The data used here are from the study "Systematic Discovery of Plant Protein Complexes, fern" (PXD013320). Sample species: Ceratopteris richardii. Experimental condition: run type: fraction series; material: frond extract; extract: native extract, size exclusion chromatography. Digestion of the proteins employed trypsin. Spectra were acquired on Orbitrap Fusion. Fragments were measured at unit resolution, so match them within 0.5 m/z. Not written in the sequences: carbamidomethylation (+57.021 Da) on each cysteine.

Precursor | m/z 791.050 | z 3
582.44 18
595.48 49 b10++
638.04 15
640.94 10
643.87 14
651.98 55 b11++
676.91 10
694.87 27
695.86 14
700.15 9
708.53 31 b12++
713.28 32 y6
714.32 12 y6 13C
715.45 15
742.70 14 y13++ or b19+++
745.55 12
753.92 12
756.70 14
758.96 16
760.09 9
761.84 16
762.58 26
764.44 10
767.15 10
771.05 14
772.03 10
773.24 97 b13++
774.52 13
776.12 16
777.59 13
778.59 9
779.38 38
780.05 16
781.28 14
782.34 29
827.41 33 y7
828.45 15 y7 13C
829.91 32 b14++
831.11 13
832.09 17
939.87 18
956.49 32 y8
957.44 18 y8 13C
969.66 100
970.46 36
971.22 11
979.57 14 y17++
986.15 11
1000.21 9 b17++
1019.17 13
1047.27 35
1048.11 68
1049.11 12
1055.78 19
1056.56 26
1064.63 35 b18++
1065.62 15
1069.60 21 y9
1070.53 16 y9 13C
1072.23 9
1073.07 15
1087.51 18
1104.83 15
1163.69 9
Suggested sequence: NLWHLSHEGDILENPENEPK
How sure: high
Lower-ranked matches: none in contention
Formula: C104H155N29O35; Explained intensity: 37%; Backbone bonds with an ion: 8 of 19; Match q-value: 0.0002; Protein match: argininosuccinate synthase (KP509_16G053400, A0A8T2T0D4); Protein positions: 277-296; Protein's organism: Ceratopteris richardii; Residues the ladder does not order: N1-W3, H4-D10, P15-N17, P19-K20